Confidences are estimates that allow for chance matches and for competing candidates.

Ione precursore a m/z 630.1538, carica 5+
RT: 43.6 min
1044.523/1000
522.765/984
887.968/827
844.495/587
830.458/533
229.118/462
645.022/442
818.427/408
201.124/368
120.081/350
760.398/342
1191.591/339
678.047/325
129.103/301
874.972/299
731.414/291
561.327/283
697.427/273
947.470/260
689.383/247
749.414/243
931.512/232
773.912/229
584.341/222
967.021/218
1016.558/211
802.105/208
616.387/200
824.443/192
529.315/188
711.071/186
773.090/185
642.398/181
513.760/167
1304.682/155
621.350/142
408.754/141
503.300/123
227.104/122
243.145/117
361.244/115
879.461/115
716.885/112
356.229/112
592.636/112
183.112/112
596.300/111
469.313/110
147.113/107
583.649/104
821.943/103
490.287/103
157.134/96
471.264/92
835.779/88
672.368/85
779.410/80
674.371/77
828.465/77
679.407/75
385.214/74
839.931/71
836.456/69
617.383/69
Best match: KVGPFLTSADVVAITKGDIISQAEREVFR 0.90
PTMs: none; Chemical formula: C141H232N38O43; Calculated mass: 3145.7135 Da; Error: +6.1 ppm; Protein match: ATP binding putative nickel incorporation protein (MMP0271, Q6M0J9); Taxon: Methanococcus maripaludis
Fragment assignments:
1044.523/1000 ?
522.765/984 ?
887.968/827 ?
844.495/587 ?
830.458/533 ?
229.118/462 ?
645.022/442 y17(3+)
818.427/408 y6-NH3
201.124/368 ?
120.081/350 imm. F
760.398/342 y13(2+)
1191.591/339 ?
678.047/325 y18(3+)
129.103/301 ?
874.972/299 y15(2+)
731.414/291 ?
561.327/283 ?
697.427/273 ?
947.470/260 ?
689.383/247 y5-NH3
749.414/243 y20(3+)
931.512/232 y16(2+)
773.912/229 ?
584.341/222 ?
967.021/218 y17(2+)
1016.558/211 b10
802.105/208 y22(3+)
616.387/200 ?
824.443/192 y14(2+)
529.315/188 b5
711.071/186 y19(3+)
773.090/185 y21(3+)
642.398/181 b6
513.760/167 ?
1304.682/155 ?
621.350/142 y16(3+)
408.754/141 ?
503.300/123 ?
227.104/122 ?
243.145/117 ?
361.244/115 ?
879.461/115 ?
716.885/112 ?
356.229/112 ?
592.636/112 ?
183.112/112 b4-NH3(2+)
596.300/111 ?
469.313/110 ?
147.113/107 ?
583.649/104 y15(3+)
821.943/103 ?
490.287/103 ?
157.134/96 ?
471.264/92 ?
835.779/88 y23(3+)
672.368/85 ?
779.410/80 ?
674.371/77 y11(2+)
828.465/77 ?
679.407/75 ?
385.214/74 ?
839.931/71 ?
836.456/69 ?
617.383/69 ?

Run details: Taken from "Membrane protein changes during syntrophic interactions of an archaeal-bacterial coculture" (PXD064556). The study covers Nitratidesulfovibrio vulgaris str. Hildenborough and Methanococcus maripaludis S2. The sample: treatment: monoculture; material: whole cells; medium: CCMA medium, anaerobic, 37 °C; time: stationary phase. Protease: trypsin. Instrument: Orbitrap Exploris 480; fragmentation: HCD.